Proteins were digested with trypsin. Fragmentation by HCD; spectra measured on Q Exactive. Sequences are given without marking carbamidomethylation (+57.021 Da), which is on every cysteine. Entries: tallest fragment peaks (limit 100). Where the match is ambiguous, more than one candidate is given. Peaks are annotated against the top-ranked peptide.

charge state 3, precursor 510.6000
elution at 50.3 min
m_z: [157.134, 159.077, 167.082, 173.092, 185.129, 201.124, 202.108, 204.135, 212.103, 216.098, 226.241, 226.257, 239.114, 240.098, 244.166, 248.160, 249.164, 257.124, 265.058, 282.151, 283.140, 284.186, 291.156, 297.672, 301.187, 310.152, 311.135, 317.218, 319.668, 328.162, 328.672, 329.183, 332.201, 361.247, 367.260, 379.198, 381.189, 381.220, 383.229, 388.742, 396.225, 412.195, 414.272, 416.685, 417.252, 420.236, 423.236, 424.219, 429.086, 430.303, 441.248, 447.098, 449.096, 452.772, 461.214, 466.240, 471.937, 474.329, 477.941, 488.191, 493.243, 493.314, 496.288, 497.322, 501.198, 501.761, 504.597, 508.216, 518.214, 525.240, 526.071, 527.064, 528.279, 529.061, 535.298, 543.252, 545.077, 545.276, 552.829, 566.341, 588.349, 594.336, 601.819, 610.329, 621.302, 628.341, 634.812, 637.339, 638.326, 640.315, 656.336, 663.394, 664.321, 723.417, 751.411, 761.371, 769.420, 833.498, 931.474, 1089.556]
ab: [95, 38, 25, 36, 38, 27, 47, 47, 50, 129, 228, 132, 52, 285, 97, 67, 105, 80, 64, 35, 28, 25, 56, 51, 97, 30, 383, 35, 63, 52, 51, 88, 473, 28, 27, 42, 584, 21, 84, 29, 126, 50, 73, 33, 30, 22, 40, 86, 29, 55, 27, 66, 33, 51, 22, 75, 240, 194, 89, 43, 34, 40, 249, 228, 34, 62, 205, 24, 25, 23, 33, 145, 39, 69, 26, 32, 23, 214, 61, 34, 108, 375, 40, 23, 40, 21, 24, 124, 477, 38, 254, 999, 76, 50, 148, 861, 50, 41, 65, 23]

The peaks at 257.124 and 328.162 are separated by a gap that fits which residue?
It works out to 71.038, which fits alanine (A) (residue mass 71.037).

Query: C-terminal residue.
K = lysine.

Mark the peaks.
244.166,y2 +PK
497.322,y4 +PR
249.164,y4^2
664.321,y5 +S(+79.97)
761.371,y6 +P
381.189,y6^2
931.474,y8 +GL
466.240,y8^2
501.761,y9^2 +A
1089.556,y10 +S
545.276,y10^2
601.819,y11^2 +I
637.339,y12^2 +A
257.124,b2 +QQ
328.162,b3 +A
441.248,b4 +I
528.279,b5 +S
656.336,b7 +AG
769.420,b8 +L
566.341,y5-98
663.394,y6-98
332.201,y6-98^2
388.742,y7-98^2
833.498,y8-98
417.252,y8-98^2
452.772,y9-98^2
493.243,y9-17^2
496.288,y10-98^2
552.829,y11-98^2
588.349,y12-98^2
239.114,b2-18
240.098,b2-17
310.152,b3-18
311.135,b3-17
423.236,b4-18
424.219,b4-17
638.326,b7-18
751.411,b8-18
634.812,b12-18^2
628.341,a7
477.941,p-98^3
504.597,p-18^3
157.134,int(AI-28)
159.077,int(SA)
185.129,int(AI)
201.124,int(IS)
216.098,int(SAG)
265.058,int(PS(+79.97))
329.183,int(ISAG)
518.214,int(PS(+79.97)PR)

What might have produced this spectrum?
QQAISAGLPS(+79.97)PRPK
Confidence in the match: 99%
Could also be: none close

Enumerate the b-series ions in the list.
b2, b3, b4, b5, b7 and b8.

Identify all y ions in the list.
y2, y4, y5, y6, y8, y9, y10, y11 and y12.

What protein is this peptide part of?
DENN domain and WD repeat-containing protein SCD1 (SCD1, Q8RXA7), residues 761 to 774 (other genes whose proteins hold it: 1).

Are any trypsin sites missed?
No site was missed.